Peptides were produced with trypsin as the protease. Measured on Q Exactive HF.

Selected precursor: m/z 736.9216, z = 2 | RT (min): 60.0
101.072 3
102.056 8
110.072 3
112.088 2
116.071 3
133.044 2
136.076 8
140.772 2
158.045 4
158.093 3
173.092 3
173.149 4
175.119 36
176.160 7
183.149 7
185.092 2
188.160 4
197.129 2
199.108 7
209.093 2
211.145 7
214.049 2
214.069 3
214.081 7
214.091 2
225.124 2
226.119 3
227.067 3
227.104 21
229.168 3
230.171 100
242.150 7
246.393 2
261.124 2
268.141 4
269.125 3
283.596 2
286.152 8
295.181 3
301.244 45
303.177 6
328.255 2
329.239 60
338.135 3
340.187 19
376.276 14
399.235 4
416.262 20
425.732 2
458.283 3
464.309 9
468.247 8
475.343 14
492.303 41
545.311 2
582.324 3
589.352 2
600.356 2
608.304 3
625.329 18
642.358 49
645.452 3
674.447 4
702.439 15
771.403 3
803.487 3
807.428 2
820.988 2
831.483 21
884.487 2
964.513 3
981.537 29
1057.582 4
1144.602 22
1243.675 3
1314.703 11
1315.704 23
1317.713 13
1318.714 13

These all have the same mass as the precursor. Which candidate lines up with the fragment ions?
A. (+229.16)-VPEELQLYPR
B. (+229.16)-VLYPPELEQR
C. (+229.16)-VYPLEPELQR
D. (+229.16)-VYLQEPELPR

Chosen: C ((+229.16)-VYPLEPELQR). Tally of matched b and y ions: 3 for A, 7 for B, 15 for C and 5 for D.

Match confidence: 0.99
Identified fragments:
  101.07 immonium Q
  102.06 immonium E
  112.09 immonium R-NH3
  136.08 immonium Y
  158.09 y1-NH3
  175.12 y1
  183.15 internal-PL-CO
  199.11 internal-EP-CO
  209.09 internal-EP-H2O
  211.15 internal-PL
  227.10 internal-EP
  230.17 intact tag
  242.15 internal-LQ
  261.12 internal-YP
  286.15 y2-NH3
  301.24 a1
  303.18 y2
  329.24 b1
  340.19 internal-PLE
  399.24 y3-NH3
  416.26 y3
  464.31 a2
  468.25 internal-PELQ
  492.30 b2
  545.31 y4
  589.35 b3
  625.33 y5-NH3
  642.36 y5
  674.45 a4
  702.44 b4
  771.40 y6
  803.49 a5
  831.48 b5
  884.49 y7
  964.51 y8-NH3
  981.54 y8
  1057.58 b7
  1144.60 y9